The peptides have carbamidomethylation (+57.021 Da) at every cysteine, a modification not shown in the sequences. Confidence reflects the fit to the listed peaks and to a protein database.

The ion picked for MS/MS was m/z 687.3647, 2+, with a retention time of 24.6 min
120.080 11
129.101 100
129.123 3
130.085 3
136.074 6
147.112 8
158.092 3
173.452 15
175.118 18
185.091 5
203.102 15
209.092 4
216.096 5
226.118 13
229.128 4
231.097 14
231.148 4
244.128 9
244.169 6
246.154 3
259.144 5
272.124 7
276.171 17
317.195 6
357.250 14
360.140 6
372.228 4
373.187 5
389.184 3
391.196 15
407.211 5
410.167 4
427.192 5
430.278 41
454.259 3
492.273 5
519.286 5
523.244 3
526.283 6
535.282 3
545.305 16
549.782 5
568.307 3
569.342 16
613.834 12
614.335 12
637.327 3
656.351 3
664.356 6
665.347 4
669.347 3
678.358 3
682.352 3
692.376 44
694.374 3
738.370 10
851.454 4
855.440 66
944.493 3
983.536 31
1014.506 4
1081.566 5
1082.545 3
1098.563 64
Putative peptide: FKDKYFDIAAR
How sure: confident, 99%
Mods: none
Elemental formula: C65H96N16O17
Calculated monoisotopic mass: 1372.7139 Da
Precursor error: +0.7 ppm
Intensity explained: 56%
Bond coverage: 10 of 10
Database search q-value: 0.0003
Protein match: YARHG domain-containing protein (HMPREF0397_1238, D5RDF3)
Protein positions: 304-314
Assigned peaks: 120.080: imm. F | 136.074: imm. Y | 158.092: y1-NH3 | 175.118: y1 | 229.128: y2-NH3 | 244.128: internal KD | 246.154: y2 | 259.144: b2-NH3 | 276.171: b2 | 317.195: y3 | 373.187: b3-H2O | 391.196: b3 | 430.278: y4 | 492.273: y8++ | 519.286: b4 | 545.305: y5 | 549.782: y9++ | 613.834: y10++ | 614.335: y10++ M+1 | 664.356: b5-H2O | 678.358: parent-H2O++ | 682.352: b5 | 692.376: y6 | 855.440: y7 | 983.536: y8 | 1098.563: y9

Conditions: Material from Fusobacterium nucleatum subsp. nucleatum ATCC 23726 was analysed. The sample: strain: ATCC 23726. The digesting enzyme was trypsin. Fragmentation by HCD; spectra measured on Orbitrap Fusion.